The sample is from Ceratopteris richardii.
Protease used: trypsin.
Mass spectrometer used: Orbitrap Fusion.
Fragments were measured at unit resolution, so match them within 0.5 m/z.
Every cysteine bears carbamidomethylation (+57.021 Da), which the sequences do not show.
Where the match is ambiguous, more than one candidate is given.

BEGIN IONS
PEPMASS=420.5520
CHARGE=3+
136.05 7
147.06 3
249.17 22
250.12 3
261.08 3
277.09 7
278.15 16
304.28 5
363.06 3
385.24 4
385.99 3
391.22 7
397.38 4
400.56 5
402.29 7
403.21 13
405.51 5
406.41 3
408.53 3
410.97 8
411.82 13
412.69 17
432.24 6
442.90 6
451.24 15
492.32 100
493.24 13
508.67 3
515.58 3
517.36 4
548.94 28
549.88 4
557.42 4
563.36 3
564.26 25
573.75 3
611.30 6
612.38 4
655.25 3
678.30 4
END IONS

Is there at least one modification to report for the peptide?
None to report.

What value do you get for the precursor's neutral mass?
The expression (m/z − 1.00728) × 3 evaluates to 1258.634 Da.

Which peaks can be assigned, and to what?
y8²⁺	492.32
y9²⁺	548.94
a2	249.17
b2	277.09
y4	432.24
y7²⁺	442.90
b9²⁺	557.42
y1	147.06

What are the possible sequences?
YLVHEWGIDK
Match probability: 0.99